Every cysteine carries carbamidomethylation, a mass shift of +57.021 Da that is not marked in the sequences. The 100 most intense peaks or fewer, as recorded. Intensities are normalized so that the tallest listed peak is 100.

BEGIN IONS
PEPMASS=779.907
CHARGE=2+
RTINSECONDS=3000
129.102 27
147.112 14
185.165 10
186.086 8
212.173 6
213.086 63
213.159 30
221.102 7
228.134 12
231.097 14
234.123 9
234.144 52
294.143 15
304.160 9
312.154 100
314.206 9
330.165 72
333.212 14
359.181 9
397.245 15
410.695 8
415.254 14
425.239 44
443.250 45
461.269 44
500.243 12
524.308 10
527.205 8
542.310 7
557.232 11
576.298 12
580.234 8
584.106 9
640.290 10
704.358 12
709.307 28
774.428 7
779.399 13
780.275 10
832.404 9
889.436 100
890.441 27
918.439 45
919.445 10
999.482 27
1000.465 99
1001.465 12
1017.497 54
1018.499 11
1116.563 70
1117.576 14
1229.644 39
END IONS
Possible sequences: {"ETVLVQGQQDGAVSK": "99%"}
Formula: C65H111N19O25
Theoretical neutral mass: 1557.7999 Da
Share of listed intensity explained: 82%
Backbone bonds with an ion: 12 of 14
Precursor neutral mass: 1557.799 Da
Order not fixed by the main ion series: E1-T2, G11-A12
Matched peaks:
mz,ion
147.112,y1
234.144,y2
333.212,y3
461.269,y5
576.298,y6
704.358,y7
832.404,y8
889.436,y9
1017.497,y10
1116.563,y11
1229.644,y12
231.097,b2
330.165,b3
443.250,b4
542.310,b5
129.102,y1-H2O
999.482,y10-H2O
1000.465,y10-NH3
500.243,y10-H2O++
213.086,b2-H2O
312.154,b3-H2O
425.239,b4-H2O
524.308,b5-H2O
415.254,a4
185.165,internal VL-CO
186.086,internal QG
213.159,internal VL
228.134,internal VQ
314.206,internal TVL
890.441,y9 13C
1001.465,y10-NH3 13C
1018.499,y10 13C
1117.576,y11 13C

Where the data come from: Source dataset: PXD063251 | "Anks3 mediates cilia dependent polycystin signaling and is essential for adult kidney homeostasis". Material from Mus musculus was analysed. Experimental condition: strain: Pkd1 flox/flox; Pax8rtTA; TetOCre; material: primary kidney cell culture; extract: anti-Anks3 immunoprecipitate, 75 kDa gel band. Enzymatic digestion was performed using trypsin. Spectra from Q Exactive Plus.